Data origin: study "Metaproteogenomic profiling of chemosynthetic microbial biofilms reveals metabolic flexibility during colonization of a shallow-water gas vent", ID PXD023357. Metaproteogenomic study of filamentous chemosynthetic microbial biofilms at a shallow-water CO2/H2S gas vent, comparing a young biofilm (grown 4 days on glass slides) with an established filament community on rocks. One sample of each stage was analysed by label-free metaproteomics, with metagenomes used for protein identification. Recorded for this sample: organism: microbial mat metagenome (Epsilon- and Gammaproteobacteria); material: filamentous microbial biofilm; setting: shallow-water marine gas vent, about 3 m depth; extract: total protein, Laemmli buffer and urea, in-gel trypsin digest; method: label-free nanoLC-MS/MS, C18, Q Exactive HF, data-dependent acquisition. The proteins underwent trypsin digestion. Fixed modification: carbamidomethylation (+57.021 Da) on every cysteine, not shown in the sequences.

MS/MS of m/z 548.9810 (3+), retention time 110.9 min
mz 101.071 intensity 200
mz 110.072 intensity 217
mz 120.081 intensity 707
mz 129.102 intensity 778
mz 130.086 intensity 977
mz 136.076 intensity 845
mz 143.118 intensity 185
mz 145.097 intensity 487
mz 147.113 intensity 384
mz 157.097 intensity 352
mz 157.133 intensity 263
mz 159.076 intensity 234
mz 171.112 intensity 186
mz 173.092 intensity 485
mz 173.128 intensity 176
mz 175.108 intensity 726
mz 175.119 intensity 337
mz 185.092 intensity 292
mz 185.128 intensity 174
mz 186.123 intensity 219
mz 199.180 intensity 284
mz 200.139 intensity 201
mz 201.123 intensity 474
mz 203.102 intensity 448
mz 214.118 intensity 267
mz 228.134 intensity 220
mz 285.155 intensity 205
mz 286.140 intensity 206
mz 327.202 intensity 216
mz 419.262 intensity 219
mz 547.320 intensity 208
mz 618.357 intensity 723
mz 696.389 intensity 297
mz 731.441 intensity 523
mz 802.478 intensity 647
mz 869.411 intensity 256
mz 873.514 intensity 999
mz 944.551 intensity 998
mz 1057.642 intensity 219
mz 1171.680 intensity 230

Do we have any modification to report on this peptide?
No, none.

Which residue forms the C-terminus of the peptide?
K, lysine.

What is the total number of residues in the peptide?
17 residues in total.

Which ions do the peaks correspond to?
873.51 [y9], 944.55 [y10], 130.09 [y1-NH3], 129.10 [y1-H2O], 175.11 [a2], 618.36 [y6], 802.48 [y8], 731.44 [y7], 145.10 [int. TA-CO], 173.09 [int. TA], 203.10 [b2], 147.11 [y1], 185.09 [b2-H2O], 214.12 [int. VN], 157.13 [int. LA-CO], 1171.68 [y12], 228.13 [int. NL], 186.12 [int. GK], 419.26 [y4], 1057.64 [y11], 327.20 [int. VNL], 547.32 [y5], 286.14 [b3-H2O], 285.16 [int. AVN], 200.14 [int. NL-CO], 101.07 [Q immonium], 171.11 [int. AV], 143.12 [int. AV-CO], 185.13 [int. LA]

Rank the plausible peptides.
TTTAVNLAAALAQSGKK (almost certain, 99%)

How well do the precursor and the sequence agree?
The m/z should be 548.9808 in theory, so the error is +0.3 ppm.

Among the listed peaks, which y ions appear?
y1, y4, y5, y6, y7, y8, y9, y10, y11 and y12.

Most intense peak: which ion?
It is y9 at m/z 873.514: the last 9 residues (AALAQSGKK), charge 1+.

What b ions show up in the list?
b2.